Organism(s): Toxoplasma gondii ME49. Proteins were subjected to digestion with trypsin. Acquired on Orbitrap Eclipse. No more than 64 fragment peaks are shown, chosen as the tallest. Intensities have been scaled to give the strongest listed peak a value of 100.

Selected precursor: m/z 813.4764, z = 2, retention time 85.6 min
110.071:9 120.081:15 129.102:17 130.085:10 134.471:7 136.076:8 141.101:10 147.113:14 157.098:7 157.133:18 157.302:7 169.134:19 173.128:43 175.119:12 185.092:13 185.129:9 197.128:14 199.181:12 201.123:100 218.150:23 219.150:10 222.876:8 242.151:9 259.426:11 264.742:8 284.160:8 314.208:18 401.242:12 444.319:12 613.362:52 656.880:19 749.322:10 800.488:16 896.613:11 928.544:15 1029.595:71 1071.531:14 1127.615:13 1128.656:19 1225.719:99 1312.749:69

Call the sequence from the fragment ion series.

Converting the precursor at m/z 813.4764 (2+) to neutral mass gives 1624.938 Da.

y ions read from the C-terminal end; the starting point is water plus a proton (19.018):
y1 147.113: +128.095 = K
y2 218.150: +71.037 = A
y4 444.319: +226.169 = perhaps L/I + L/I
y? 800.488: +356.169 = a stretch that the mass alone does not identify
y? 928.544: +128.056 = Q
y? 1029.595: +101.051 = T
y? 1128.656: +99.061 = V
y? 1225.719: +97.063 = P
y? 1312.749: +87.030 = S
Delta (MH+ - last y): 313.20 = a stretch that the mass alone does not identify

Beginning at a proton (1.007), read the b ions from the N-terminus:
b2 201.123: +200.116 = possibly L/I + S, or T + V (order not shown)
b3 314.208: +113.085 = L/I
b4 401.242: +87.034 = S

So far the sequence reads <200.116>LSPVTQ<356.169><226.169>AK, with masses in place of the unread parts. Read L as L or I.

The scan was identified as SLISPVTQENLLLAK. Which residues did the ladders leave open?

SL accounts for the 200.116 gap (calc. 200.116).
ENL accounts for the 356.169 gap (calc. 356.170).
LL accounts for the 226.169 gap (calc. 226.168).
The peptide's calculated mass is 1624.940 Da.

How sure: 0.99
Fragment matches: 129.102 = y1-H2O; 130.085 = y1-NH3; 147.113 = y1; 157.098 = internal SP-CO; 157.133 = internal LA-CO; 169.134 = internal PV-CO; 173.128 = a2; 185.092 = internal SP; 185.129 = internal LA; 197.128 = internal PV; 201.123 = b2; 218.150 = y2; 284.160 = internal SPV; 314.208 = b3; 401.242 = b4; 444.319 = y4; 613.362 = y11++; 656.880 = y12++; 800.488 = y7; 928.544 = y8; 1029.595 = y9; 1128.656 = y10; 1225.719 = y11; 1312.749 = y12